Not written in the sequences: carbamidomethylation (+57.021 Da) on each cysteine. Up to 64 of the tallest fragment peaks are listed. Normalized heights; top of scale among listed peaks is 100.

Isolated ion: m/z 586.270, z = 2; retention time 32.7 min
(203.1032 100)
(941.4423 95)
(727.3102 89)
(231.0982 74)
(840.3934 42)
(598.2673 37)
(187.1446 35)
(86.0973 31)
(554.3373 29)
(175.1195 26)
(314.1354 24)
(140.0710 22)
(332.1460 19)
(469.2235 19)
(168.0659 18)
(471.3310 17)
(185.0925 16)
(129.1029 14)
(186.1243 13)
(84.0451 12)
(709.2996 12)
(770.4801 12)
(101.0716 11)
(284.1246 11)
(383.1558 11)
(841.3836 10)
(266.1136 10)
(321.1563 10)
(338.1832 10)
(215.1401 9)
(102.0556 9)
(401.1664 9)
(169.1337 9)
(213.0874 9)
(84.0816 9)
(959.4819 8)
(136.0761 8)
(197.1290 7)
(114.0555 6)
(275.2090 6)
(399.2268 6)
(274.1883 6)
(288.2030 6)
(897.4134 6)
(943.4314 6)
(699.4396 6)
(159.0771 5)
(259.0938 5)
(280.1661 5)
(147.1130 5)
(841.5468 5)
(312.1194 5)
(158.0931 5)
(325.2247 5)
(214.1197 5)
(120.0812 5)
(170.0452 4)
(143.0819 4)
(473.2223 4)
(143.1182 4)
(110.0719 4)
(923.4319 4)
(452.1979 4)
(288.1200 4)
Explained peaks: y1 175.12 | y2 338.18 | y3 469.22 | y4 598.27 | y5 727.31 | y6 840.39 | y7 941.44 | b2 231.10 | b3 332.15 | y1-NH3 158.09 | y2-NH3 321.16 | y3-NH3 452.20 | y5-H2O 709.30 | y7-H2O 923.43 | b2-H2O 213.09 | b3-H2O 314.14 | a2 203.10 | int TI-CO 187.14 | int TI-H2O 197.13 | int TI 215.14 | int EE 259.09 | int ETIE 473.22 | immonium E-H2O 84.05 | immonium L/I 86.10 | immonium E 102.06 | immonium Y 136.08
Assignment: TETIEEMYR
Estimated confidence: 0.99
PTMs: none
Elemental formula: C49H78N12O19S
Calculated mass: 1170.5227 Da
Bonds covered: 7 of 8
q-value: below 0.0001
Protein: Mediator of RNA polymerase II transcription subunit 18 (MED18, A0A2H3FJQ4)
Protein positions: 152-160
Measured neutral mass: 1170.525 Da
Residues whose order the peaks leave open: T1-E2

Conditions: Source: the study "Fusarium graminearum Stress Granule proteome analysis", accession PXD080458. Species sampled: Fusarium graminearum. Sample conditions: extract: stress granule-enriched fraction. Digestion enzyme: trypsin. The mass spectrometer used for acquisition was Q Exactive.